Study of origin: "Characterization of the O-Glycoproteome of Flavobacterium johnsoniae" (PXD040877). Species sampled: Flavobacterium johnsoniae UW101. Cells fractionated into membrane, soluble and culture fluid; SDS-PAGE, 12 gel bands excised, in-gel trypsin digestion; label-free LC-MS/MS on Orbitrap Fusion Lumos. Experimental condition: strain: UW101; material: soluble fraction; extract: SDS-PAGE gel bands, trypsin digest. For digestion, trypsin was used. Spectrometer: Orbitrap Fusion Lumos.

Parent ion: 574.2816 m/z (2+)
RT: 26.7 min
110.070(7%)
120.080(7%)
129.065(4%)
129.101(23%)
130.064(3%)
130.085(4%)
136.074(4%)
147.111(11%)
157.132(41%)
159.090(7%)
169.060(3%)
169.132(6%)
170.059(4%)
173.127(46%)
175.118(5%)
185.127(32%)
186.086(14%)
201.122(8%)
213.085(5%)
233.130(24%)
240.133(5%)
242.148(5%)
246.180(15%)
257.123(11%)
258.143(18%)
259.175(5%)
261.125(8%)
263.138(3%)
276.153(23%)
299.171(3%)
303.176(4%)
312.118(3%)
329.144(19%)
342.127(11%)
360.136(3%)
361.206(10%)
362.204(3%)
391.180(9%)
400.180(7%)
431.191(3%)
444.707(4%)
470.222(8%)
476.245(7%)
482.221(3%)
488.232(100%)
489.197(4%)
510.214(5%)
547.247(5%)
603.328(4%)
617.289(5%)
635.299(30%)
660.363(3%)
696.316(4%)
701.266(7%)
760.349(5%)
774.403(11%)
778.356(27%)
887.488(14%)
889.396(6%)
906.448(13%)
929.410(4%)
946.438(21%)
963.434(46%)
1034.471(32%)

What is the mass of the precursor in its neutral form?
It comes to 1146.549 Da, via (m/z − 1.00728) × 2.

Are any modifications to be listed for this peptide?
Yes, record methylation on E5.

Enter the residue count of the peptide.
Length: 10 residues.

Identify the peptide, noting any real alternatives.
IAGQE[Methyl]FPDEK
Probability: 90%
Other possibilities: none found

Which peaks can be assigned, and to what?
y1 147.111
y2 276.153
y3 391.180
y4 488.232
y5 635.299
y6 778.356
y8 963.434
y8++ 482.221
y9 1034.471
b2 185.127
b3 242.148
y1-H2O 129.101
y1-NH3 130.085
y2-H2O 258.143
y4-H2O 470.222
y5-H2O 617.289
y6-H2O 760.349
y7-NH3 889.396
y7-H2O++ 444.707
a2 157.132
int. AG 129.065
int. GQ 186.086
int. PD 213.085
int. AGQ 257.123
int. GQE[Methyl] 329.144
int. PDE 342.127
int. AGQE[Methyl] 400.180
int. FPDE 489.197
immonium F 120.080

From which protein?
Glycosyl hydrolase-like 10 domain-containing protein (Fjoh_4809, A5FAG6), residues 198 to 207.